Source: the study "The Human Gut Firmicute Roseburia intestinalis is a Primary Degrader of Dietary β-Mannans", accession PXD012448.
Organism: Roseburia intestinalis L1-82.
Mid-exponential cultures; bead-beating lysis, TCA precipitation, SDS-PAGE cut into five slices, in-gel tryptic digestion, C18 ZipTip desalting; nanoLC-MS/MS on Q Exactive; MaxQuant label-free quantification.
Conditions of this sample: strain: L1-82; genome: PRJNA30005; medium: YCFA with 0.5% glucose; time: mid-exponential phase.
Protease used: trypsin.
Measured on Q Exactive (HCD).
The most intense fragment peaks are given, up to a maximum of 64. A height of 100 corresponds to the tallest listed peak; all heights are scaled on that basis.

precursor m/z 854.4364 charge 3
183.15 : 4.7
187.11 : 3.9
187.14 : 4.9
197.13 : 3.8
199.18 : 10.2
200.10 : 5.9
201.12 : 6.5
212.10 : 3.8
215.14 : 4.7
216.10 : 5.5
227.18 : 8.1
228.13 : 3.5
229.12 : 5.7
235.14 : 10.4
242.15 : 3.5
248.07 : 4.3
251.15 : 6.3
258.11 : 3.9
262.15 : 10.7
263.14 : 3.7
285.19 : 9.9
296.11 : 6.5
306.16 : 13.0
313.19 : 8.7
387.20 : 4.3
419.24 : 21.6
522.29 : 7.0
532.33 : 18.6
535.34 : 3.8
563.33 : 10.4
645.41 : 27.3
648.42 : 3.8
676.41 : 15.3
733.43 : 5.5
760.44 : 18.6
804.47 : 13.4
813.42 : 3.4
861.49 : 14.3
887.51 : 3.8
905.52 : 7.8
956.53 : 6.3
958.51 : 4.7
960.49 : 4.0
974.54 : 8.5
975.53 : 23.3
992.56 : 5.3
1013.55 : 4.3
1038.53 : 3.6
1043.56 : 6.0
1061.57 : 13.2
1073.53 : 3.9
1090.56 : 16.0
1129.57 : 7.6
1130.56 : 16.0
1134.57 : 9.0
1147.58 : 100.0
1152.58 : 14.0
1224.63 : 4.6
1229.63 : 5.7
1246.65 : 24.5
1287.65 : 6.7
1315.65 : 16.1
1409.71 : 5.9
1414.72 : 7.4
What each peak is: 306.16 -> y(2) +MR | 419.24 -> y(3) +L | 532.33 -> y(4) +I | 645.41 -> y(5) +I | 760.44 -> y(6) +D | 861.49 -> y(7) +T | 975.53 -> y(8) +N | 1090.56 -> y(9) +D | 1147.58 -> y(10) +G | 1246.65 -> y(11) +V | 1409.71 -> y(12) +Y | 200.10 -> b(3) +AAG | 313.19 -> b(4) +I | 563.33 -> b(6) +IH | 676.41 -> b(7) +L | 733.43 -> b(8) +G | 804.47 -> b(9) +A | 905.52 -> b(10) +T | 992.56 -> b(11) +S | 1152.58 -> b(12) +C[+57.0215] | 1315.65 -> b(13) +Y | 1414.72 -> b(14) +V | 1073.53 -> y(9)-NH3 | 1129.57 -> y(10)-H2O | 1130.56 -> y(10)-NH3 | 1229.63 -> y(11)-NH3 | 887.51 -> b(10)-H2O | 974.54 -> b(11)-H2O | 1134.57 -> b(12)-H2O | 285.19 -> a(4) | 535.34 -> a(6) | 648.42 -> a(7) | 1287.65 -> a(13) | 199.18 -> int II-CO | 201.12 -> int DI-CO | 216.10 -> int NT | 227.18 -> int II | 229.12 -> int DI | 235.14 -> int YV-CO | 242.15 -> int AGI | 248.07 -> int SC[+57.0215] | 251.15 -> int IH | 263.14 -> int YV
ID: AAGIIHLGATSC[+57.0215]YVGDNTDIILMR
Confidence: almost certain
Other contenders: none found
Modifications: carbamidomethylation on C12
Theoretical neutral mass: 2560.2778 Da
Backbone bonds with an ion: 19 of 23
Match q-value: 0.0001
Taxon: Roseburia intestinalis
Neutral mass: 2560.287 Da
Residues whose order the peaks leave open: A1-G3, I5-H6, M23-R24